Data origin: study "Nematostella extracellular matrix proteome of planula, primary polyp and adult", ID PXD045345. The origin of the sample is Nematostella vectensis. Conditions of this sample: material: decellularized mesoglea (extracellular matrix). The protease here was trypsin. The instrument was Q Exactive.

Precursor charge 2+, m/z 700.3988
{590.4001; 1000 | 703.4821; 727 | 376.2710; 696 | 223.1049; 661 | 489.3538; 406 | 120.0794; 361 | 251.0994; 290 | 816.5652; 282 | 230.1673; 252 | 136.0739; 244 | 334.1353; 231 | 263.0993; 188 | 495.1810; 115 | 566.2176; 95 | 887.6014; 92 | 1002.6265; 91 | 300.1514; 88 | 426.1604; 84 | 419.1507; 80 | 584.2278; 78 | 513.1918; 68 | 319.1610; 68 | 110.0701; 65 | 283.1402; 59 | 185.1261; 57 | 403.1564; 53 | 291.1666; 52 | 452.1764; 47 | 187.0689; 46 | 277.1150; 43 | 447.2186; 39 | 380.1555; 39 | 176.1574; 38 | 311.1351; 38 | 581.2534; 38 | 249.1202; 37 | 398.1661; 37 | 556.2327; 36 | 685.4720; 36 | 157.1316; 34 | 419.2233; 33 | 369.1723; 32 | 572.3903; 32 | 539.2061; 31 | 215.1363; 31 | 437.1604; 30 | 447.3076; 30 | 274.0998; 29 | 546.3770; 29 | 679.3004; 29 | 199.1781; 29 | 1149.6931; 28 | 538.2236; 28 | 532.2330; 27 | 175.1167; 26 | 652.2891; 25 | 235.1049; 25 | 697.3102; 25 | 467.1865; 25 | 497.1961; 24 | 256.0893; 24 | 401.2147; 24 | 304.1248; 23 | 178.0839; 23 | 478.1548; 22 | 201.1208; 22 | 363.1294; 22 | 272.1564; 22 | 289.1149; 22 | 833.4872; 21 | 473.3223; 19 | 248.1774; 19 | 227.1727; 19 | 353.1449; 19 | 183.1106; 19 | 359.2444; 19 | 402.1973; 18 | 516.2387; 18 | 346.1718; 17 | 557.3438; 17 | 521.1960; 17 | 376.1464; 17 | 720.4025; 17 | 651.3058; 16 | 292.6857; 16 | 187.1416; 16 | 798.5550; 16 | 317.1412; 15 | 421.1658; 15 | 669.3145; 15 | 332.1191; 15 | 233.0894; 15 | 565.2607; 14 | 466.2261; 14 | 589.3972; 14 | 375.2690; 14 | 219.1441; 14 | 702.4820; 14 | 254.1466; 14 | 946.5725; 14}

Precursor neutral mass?
Taking the proton mass 1.00728 off the m/z and then multiplying by 2 gives 1398.783 Da.

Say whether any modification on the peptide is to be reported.
Yes, the peptide bears a TMT 6/10/11-plex tag on K10.

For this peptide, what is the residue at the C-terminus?
The residue is lysine (K).

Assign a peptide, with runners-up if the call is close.
SYFDALITLK[TMT6plex] [0.99]

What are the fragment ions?
Imm-F (120.0794), Imm-Y (136.0739), internal AL-CO (157.1316), internal AL (185.1261), internal DA (187.0689), internal IT-CO (187.1416), internal LI-CO (199.1781), internal IT (215.1363), a2 (223.1049), internal LI (227.1727), tag ion (230.1673), b2-H2O (233.0894), internal FD-CO (235.1049), b2 (251.0994), internal FD (263.0993), internal YF-CO (283.1402), internal DAL (300.1514), internal YF (311.1351), internal FDA (334.1353), y1-NH3 (359.2444), y1 (376.2710), b3-H2O (380.1555), b3 (398.1661), internal YFD (426.1604), internal FDAL (447.2186), y2 (489.3538), b4-H2O (495.1810), internal YFDA (497.1961), b4 (513.1918), a5 (556.2327), b5-H2O (566.2176), y3-H2O (572.3903), b5 (584.2278), y3 (590.4001), a6 (669.3145), b6-H2O (679.3004), y4-H2O (685.4720), b6 (697.3102), y4 (703.4821), y5-H2O (798.5550), y5 (816.5652), y6 (887.6014), y7 (1002.6265), y8 (1149.6931)

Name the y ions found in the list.
y1, y2, y3, y4, y5, y6, y7 and y8.

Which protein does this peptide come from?
Gelsolin-like domain-containing protein (NEMVEDRAFT_v1g98719, A7RZ87), residues 144 to 153.